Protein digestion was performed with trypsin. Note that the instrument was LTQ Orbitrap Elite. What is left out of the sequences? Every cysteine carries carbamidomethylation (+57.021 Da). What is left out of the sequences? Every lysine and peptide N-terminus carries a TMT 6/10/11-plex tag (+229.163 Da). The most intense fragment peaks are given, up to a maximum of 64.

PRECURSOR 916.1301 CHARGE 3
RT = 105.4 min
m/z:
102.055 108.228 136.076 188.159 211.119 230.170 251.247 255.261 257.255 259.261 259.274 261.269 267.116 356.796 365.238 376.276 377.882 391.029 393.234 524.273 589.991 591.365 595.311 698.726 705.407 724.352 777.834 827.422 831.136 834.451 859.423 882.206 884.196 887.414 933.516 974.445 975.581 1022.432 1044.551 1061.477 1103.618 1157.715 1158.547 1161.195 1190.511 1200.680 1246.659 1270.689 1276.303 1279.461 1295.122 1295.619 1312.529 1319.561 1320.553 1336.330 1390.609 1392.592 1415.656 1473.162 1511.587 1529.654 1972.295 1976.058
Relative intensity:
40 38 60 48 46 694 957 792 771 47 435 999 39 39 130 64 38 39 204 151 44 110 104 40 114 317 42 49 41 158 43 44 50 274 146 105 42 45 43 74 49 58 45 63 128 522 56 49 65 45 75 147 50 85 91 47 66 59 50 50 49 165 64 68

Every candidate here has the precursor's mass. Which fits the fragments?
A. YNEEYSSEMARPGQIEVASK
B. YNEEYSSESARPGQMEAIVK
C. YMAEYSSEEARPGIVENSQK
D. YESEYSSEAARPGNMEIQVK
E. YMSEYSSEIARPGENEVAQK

Best fit: C
Compare the matched b and y ions: 2 for A, 2 for B, 17 for C, 2 for D and 3 for E.

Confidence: confident
Fragment matches: 102.055: E immonium | 136.076: Y immonium | 230.170: whole tag | 365.238: a(1) | 376.276: y(1) | 393.234: b(1) | 524.273: b(2) | 591.365: y(3) | 595.311: b(3) | 705.407: y(4) | 724.352: b(4) | 834.451: y(5) | 859.423: a(5) | 887.414: b(5) | 933.516: y(6) | 974.445: b(6) | 1061.477: b(7) | 1103.618: y(8) | 1190.511: b(8) | 1200.680: y(9) | 1319.561: b(9) | 1320.553: b(9) 13C | 1390.609: b(10)